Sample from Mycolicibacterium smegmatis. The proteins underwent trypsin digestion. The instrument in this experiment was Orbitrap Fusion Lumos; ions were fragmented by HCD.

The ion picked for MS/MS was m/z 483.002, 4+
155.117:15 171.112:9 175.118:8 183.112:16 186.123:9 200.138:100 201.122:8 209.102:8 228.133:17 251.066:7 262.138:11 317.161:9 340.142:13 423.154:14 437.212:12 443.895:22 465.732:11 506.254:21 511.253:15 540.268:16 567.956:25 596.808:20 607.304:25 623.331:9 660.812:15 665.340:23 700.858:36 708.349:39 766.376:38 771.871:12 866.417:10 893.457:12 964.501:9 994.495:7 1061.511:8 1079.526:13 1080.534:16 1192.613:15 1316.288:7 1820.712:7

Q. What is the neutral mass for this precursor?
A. Subtract 1.00728 from the m/z and multiply the result by 4: 1927.979 Da.

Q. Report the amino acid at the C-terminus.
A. Arginine (R).

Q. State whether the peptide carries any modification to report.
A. No, none.

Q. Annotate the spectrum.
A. 175.118: y1 +R, 506.254: y4 +TTE, 607.304: y5 +T, 708.349: y6 +T, 893.457: y8 +GK, 964.501: y9 +A, 1079.526: y10 +D, 540.268: y10^2, 1192.613: y11 +I, 596.808: y11^2, 665.340: y12^2 +H, 443.895: y12^3, 700.858: y13^2 +A, 766.376: y14^2 +M, 511.253: y14^3, 567.956: y16^3 +GI, 228.133: b2 +NI, 1061.511: y10-H2O, 200.138: a2, 171.112: int(IG), 186.123: int(GK), 209.102: int(AH), 340.142: int(MAH), 437.212: int(AHID), 1080.534: y10+i

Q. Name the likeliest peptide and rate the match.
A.
#1 NIGIMAHIDAGKTTTTER [0.99]

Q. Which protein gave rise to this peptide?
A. Elongation factor G (fusA, A4ZHU4), residues 15 to 32.

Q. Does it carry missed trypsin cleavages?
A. Uncut after K12; total 1.

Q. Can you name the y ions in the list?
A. y1, y4, y5, y6, y8, y9, y10, y11, y12, y13, y14 and y16.